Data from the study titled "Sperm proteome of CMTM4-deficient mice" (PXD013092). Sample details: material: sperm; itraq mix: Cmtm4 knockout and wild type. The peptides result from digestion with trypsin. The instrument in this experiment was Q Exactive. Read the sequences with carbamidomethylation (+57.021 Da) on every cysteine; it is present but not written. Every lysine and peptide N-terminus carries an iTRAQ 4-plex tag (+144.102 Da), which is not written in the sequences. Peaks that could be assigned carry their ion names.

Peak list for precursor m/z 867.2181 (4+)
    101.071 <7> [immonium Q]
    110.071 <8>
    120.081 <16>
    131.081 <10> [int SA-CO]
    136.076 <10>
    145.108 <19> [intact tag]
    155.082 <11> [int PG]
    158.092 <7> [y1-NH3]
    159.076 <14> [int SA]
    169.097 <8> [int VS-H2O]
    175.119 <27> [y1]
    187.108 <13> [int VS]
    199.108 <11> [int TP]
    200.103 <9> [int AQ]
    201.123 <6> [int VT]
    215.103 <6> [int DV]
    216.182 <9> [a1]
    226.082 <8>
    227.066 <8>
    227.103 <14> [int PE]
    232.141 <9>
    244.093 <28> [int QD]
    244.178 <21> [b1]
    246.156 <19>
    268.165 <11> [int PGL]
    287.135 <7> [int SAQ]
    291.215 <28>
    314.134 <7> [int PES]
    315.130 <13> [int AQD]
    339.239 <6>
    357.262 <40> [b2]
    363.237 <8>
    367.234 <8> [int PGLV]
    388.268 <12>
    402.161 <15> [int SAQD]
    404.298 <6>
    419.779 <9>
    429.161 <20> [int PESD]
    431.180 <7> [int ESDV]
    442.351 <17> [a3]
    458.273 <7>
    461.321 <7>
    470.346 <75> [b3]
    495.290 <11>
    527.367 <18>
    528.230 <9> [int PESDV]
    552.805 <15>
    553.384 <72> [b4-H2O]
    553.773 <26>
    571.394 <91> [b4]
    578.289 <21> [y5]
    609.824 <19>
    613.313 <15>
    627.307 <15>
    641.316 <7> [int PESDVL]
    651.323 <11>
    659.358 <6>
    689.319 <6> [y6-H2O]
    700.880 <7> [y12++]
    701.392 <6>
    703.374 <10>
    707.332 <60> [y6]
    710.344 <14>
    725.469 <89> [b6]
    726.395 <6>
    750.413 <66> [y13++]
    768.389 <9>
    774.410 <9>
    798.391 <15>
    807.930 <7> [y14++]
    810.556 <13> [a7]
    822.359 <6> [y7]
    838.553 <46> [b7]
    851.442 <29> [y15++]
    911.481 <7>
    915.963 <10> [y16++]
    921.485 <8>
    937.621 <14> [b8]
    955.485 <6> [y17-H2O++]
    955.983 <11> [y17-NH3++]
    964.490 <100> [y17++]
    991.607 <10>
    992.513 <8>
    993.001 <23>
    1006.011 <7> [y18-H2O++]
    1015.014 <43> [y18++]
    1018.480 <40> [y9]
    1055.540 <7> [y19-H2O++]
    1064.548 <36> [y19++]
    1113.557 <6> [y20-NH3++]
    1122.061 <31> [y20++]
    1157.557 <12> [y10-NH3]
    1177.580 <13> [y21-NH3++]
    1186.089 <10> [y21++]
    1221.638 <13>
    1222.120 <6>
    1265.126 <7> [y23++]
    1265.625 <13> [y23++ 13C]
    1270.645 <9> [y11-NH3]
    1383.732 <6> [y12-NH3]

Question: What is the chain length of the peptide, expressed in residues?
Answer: A total of 31 residues.

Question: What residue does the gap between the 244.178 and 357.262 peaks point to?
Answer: The observed gap, 113.084, agrees with the residue mass of leucine or isoleucine (L/I), 113.084.

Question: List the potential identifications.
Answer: VLLTPGLVSAQDVTPESDVLIRPVDETTNSR (confidence 99%)

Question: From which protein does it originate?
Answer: Sperm equatorial segment protein 1 (Spesp1, Q9D5A0), residues 75 to 105.

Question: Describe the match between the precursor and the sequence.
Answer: Referenced to the computed m/z of 867.2194, the error is -1.5 ppm.

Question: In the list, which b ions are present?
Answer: b1, b2, b3, b4, b6, b7 and b8.